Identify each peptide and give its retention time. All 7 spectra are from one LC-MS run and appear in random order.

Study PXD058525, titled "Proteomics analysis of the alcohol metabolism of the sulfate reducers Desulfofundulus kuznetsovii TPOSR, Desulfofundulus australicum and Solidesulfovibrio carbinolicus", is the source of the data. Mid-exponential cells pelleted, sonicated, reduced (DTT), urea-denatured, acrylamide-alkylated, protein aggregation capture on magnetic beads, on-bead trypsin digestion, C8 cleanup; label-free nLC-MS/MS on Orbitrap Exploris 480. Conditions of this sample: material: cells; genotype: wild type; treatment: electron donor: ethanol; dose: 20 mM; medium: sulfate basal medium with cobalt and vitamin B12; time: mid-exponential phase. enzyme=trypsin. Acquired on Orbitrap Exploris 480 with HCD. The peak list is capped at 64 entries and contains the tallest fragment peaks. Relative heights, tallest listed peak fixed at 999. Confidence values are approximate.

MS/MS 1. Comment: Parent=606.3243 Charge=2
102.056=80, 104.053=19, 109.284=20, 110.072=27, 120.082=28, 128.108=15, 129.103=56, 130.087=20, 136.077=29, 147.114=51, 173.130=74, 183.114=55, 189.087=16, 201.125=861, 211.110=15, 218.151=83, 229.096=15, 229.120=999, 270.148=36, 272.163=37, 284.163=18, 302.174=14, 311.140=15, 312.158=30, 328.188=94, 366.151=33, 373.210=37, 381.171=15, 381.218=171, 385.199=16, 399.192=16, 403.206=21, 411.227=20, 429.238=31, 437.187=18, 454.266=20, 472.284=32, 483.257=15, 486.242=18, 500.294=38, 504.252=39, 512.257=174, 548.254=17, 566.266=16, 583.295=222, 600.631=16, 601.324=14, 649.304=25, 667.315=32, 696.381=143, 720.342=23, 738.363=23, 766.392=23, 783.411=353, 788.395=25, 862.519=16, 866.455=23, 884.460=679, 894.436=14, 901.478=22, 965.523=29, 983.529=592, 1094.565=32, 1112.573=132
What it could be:
1. VEVTSLAMYAK (confidence 99%)
Interpreted peaks:
102.056,imm. E
104.053,imm. M
129.103,y1-H2O
130.087,y1-NH3
136.077,imm. Y
147.114,y1
189.087,TS internal
201.125,a2
211.110,b2-H2O
218.151,y2
229.120,b2
272.163,SLA internal
284.163,TSL-H2O internal
302.174,TSL internal
328.188,b3
366.151,AMY internal
373.210,TSLA internal
381.218,y3
403.206,SLAM internal
411.227,b4-H2O
429.238,b4
437.187,AMYA internal
512.257,y4
566.266,y5-NH3
583.295,y5
696.381,y6
766.392,y7-NH3
783.411,y7
866.455,y8-H2O
884.460,y8
965.523,y9-H2O
983.529,y9
1094.565,y10-H2O
1112.573,y10
tR = 26.4 min

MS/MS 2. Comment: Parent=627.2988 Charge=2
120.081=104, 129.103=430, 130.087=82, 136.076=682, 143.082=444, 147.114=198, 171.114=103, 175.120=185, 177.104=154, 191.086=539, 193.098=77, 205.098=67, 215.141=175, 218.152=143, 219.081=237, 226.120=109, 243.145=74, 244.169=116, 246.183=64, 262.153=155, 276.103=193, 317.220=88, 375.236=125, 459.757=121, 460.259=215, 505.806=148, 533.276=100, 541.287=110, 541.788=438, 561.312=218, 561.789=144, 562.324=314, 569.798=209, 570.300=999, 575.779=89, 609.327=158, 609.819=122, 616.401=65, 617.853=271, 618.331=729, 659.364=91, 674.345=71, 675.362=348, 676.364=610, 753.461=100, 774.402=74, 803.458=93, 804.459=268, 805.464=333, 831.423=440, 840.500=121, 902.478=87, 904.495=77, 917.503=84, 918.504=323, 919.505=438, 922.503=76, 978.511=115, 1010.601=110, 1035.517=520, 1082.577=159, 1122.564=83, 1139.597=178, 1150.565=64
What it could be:
1. SMGFGDDQVAVK (confidence 99%)
Interpreted peaks:
120.081,imm. F
129.103,y1-H2O
130.087,y1-NH3
147.114,y1
191.086,a2
219.081,b2
246.183,y2
276.103,b3
317.220,y3
774.402,y7
831.423,y8
1035.517,y10
Further peaks fit a co-eluting peptide: LGYNKNWLSR, 2+, precursor 625.84. Ions: b2 171.114, y1 175.120, y2 262.153, y3 375.236, y5 675.362, y6 803.458, y7 917.503
tR = 21.6 min

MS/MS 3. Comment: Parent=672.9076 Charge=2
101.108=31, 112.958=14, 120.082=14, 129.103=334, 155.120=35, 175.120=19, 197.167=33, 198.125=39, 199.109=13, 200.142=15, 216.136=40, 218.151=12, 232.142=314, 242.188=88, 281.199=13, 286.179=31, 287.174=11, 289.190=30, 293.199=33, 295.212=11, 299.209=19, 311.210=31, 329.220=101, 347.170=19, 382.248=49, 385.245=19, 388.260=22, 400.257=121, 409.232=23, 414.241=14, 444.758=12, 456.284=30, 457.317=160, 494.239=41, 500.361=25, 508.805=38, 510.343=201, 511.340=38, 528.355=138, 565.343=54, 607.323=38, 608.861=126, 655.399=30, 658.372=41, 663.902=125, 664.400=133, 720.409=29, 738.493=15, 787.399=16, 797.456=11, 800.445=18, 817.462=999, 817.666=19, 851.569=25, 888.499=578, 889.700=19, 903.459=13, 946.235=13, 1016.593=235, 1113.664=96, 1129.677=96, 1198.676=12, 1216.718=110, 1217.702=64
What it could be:
1. KSLKAPLIFDGR (confidence 99%)
Interpreted peaks:
101.108,a1
120.082,imm. F
175.120,y1
198.125,b2-H2O
199.109,b2-NH3
200.142,KA internal
216.136,b2
232.142,y2
242.188,LK internal
311.210,b3-H2O
329.220,b3
347.170,y3
400.257,SLKA internal
409.232,y7++
444.758,y8++
457.317,b4
494.239,y4
500.361,a5
508.805,y9++
510.343,b5-H2O
528.355,b5
565.343,y10++
607.323,y5
608.861,y11++
663.902,parent-H2O++
664.400,parent-NH3++
720.409,y6
738.493,b7
800.445,y7-NH3
817.462,y7
851.569,b8
888.499,y8
1016.593,y9
1113.664,b10
1129.677,y10
1216.718,y11
tR = 19.5 min

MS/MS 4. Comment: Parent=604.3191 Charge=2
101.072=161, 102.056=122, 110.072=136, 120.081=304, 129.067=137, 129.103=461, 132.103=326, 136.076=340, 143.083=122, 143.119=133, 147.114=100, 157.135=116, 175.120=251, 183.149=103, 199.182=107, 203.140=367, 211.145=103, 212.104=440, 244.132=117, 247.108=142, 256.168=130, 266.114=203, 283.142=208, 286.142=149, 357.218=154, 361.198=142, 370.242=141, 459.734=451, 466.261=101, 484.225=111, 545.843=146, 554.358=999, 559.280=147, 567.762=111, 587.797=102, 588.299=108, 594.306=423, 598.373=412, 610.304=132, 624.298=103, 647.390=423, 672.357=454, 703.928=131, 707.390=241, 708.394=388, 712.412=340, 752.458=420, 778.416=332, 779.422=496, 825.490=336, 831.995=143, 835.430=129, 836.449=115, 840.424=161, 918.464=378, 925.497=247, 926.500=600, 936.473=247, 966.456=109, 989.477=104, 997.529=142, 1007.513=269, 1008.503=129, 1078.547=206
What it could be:
1. NPAFAIGGFASR (confidence 99%)
Interpreted peaks:
120.081,imm. F
175.120,y1
212.104,b2
266.114,b3-NH3
283.142,b3
484.225,b5-NH3
594.306,y6
707.390,y7
925.497,y9
tR = 28.8 min

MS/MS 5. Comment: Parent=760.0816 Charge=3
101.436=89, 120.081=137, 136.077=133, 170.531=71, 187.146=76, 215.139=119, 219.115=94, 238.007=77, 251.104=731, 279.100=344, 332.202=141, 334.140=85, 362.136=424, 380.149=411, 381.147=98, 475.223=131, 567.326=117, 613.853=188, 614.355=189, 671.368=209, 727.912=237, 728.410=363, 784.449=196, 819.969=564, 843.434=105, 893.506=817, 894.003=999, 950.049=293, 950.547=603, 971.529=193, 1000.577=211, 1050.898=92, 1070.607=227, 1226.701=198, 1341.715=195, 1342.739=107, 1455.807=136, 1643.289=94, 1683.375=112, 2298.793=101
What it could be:
1. DYTLFALIDGVVKFEKYTR (confidence 99%)
Interpreted peaks:
120.081,imm. F
136.077,imm. Y
187.146,TL-CO internal
215.139,TL internal
219.115,FA internal
251.104,a2
279.100,b2
332.202,LFA internal
362.136,b3-H2O
380.149,b3
475.223,b4-H2O
567.326,y4
613.853,y10++
614.355,y10++ isotope
671.368,y11++
727.912,y12++
728.410,y12++ isotope
784.449,y13++
819.969,y14++
843.434,y6
893.506,y15++
894.003,y15++ isotope
950.049,y16++
950.547,y16++ isotope
971.529,y7
1000.577,y17++
1070.607,y8
1226.701,y10
1341.715,y11
tR = 51.1 min

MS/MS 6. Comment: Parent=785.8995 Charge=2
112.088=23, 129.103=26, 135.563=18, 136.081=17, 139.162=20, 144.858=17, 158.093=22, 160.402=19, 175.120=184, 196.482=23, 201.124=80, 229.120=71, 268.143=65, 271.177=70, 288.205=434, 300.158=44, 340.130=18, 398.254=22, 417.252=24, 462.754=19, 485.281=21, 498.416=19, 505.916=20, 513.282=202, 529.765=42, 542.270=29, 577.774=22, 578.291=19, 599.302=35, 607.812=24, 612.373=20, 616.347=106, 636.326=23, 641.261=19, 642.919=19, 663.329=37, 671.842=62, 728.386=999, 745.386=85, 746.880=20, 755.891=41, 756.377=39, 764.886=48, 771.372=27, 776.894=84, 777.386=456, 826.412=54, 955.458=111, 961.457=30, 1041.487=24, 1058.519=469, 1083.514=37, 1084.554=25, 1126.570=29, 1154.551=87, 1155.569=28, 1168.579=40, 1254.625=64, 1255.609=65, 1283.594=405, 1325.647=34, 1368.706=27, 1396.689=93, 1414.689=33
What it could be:
1. DLAGRPSEEQAELR (confidence 99%)
Interpreted peaks:
112.088,imm. R-NH3
158.093,y1-NH3
175.120,y1
201.124,a2
229.120,b2
271.177,y2-NH3
288.205,y2
300.158,b3
398.254,LAGR internal
417.252,y3
513.282,b5
529.765,y9++
577.774,b11++
599.302,y10-NH3++
607.812,y10++
616.347,y5
636.326,y11++
663.329,y12-NH3++
671.842,y12++
728.386,y13++
745.386,y6
776.894,parent-H2O++
777.386,parent-NH3++
826.412,b8
955.458,b9
961.457,y8
1041.487,y9-NH3
1058.519,y9
1083.514,b10
1154.551,b11
1254.625,y11-NH3
1283.594,b12
1325.647,y12-NH3
1396.689,b13
tR = 14.3 min

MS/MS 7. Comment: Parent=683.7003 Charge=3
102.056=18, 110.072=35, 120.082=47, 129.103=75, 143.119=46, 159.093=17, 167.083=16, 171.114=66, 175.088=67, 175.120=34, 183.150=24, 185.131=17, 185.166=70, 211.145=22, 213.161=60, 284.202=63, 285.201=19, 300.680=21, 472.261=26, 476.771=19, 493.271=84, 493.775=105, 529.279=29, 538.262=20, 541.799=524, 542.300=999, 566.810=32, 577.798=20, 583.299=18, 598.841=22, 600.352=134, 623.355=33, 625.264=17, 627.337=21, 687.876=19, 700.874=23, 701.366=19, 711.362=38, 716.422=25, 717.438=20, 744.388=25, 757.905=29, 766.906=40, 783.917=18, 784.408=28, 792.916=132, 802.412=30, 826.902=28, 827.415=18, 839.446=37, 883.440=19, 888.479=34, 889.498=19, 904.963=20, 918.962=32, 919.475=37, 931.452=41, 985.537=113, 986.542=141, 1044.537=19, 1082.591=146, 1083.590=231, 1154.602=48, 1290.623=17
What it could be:
1. VLALFSKDMLESDPQISR (confidence 99%)
Interpreted peaks:
102.056,imm. E
120.082,imm. F
175.120,y1
185.166,a2
213.161,b2
284.202,b3
300.680,y5++
600.352,y5
784.408,y7-H2O
802.412,y7
826.902,y14++
883.440,y15++
918.962,y16++
931.452,y8
1044.537,y9
1290.623,y11
tR = 33.0 min